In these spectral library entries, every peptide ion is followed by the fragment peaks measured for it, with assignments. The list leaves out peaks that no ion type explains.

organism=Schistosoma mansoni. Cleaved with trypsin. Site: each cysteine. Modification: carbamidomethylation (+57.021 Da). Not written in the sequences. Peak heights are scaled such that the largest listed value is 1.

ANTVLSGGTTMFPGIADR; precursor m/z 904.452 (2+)
169.060 = 0.03 = b2-NH3
173.128 = 0.06 = internal-TV-CO
175.119 = 0.36 = y1
186.087 = 0.17 = b2
198.087 = 0.06 = internal-NT-H2O
201.123 = 0.09 = internal-TV
216.098 = 0.07 = internal-NT
268.165 = 0.03 = internal-PGI
269.123 = 0.45 = b3-H2O
287.134 = 0.35 = b3
297.155 = 0.05 = internal-NTV-H2O
315.166 = 0.09 = internal-NTV
361.183 = 0.08 = y3
368.192 = 0.19 = b4-H2O
386.206 = 0.06 = b4
531.291 = 0.06 = y5
568.311 = 0.07 = b6-H2O
611.316 = 0.11 = y6-NH3
628.340 = 0.51 = y6
758.391 = 0.03 = y7-NH3
775.410 = 0.22 = y7
906.450 = 0.14 = y8
1007.495 = 0.20 = y9
1108.539 = 0.13 = y10
1165.569 = 0.22 = y11
1204.567 = 0.04 = y12-H2O
1205.568 = 0.09 = y12-NH3
1222.589 = 0.61 = y12
1291.608 = 0.13 = y13-H2O
1309.616 = 1.00 = y13
1404.698 = 0.09 = y14-H2O
1422.708 = 0.72 = y14
1521.773 = 0.07 = y15
Match confidence: 0.99